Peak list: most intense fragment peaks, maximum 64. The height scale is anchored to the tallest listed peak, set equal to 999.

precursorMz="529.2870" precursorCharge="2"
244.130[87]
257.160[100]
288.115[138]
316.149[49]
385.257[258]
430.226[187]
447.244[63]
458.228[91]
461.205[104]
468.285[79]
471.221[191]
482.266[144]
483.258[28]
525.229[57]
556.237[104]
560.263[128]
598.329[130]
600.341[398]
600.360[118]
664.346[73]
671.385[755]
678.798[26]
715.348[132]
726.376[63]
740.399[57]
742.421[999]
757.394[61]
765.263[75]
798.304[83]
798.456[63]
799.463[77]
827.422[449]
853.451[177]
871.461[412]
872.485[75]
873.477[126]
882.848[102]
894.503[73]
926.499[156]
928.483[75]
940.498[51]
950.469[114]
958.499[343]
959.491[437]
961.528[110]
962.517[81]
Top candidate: VSEAATNPIR
Posterior probability: 0.99
Other candidates: none
Mods: none | Monoisotopic mass: 1056.5564 Da | Precursor error: +2.9 ppm | Intensity explained: 49% | Neutral mass: 1056.559 Da
Annotated peaks: 244.130 internal AAT; 316.149 b3; 385.257 y3; 458.228 b5; 482.266 y4-NH3; 600.341 y5; 671.385 y6; 742.421 y7; 853.451 y8-H2O; 871.461 y8; 940.498 y9-H2O; 958.499 y9

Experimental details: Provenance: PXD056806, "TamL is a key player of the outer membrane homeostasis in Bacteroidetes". The specimen is from Flavobacterium johnsoniae. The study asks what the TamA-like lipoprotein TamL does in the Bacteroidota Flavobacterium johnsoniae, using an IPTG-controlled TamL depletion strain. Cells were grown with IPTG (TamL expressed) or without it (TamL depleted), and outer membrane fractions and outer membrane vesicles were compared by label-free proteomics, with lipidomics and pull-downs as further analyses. The sample: medium: CYE medium. Digestion protease: trypsin. Analysis was carried out on timsTOF Pro.